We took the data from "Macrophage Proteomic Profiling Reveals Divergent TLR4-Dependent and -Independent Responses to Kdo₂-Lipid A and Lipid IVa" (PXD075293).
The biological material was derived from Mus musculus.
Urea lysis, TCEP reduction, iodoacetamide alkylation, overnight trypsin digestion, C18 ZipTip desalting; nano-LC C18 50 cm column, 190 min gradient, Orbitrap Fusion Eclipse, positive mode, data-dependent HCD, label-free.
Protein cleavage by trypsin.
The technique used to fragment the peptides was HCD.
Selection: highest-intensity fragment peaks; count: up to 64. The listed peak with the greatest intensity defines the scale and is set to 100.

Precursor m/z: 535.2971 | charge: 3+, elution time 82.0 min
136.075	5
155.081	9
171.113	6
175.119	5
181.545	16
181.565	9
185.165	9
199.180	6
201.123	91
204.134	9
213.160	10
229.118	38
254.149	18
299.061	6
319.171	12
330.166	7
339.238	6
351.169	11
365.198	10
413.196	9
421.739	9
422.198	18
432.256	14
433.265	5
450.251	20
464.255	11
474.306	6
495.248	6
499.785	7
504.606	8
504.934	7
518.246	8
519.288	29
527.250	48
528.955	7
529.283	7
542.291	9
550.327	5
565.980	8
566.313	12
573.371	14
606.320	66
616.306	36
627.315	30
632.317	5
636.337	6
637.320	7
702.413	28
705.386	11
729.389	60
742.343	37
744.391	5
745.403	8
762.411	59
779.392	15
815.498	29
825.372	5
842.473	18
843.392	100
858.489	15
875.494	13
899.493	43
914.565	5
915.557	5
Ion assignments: y1 +R = 175.119 | y3 +SG = 319.171 | y4 +L = 432.256 | y5 +S = 519.288 | y6 +S = 606.320 | y7 +V = 705.386 | y8 +G = 762.411 | y9 +L = 875.494 | b6 = 616.306 | b7 +L = 729.389 | b7++ = 365.198 | b8 +L = 842.473 | b8++ = 421.739 | b9 +G = 899.493 | b9++ = 450.251 | b10++ +V = 499.785
Top hit: RSDGSLLLGVSSLSGR
Confidence: high, 99%
Calculated monoisotopic mass: 1602.8689 Da | Mass error: +0.3 ppm | Matched intensity: 36% | Bond coverage: 9 of 15 | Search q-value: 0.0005 | Protein: Methylosome protein WDR77 (Wdr77, Q99J09) | Position in protein: 37-52 | Termini: one end was not made by the enzyme | Order not fixed by the main ion series: R1-L6, S14-G15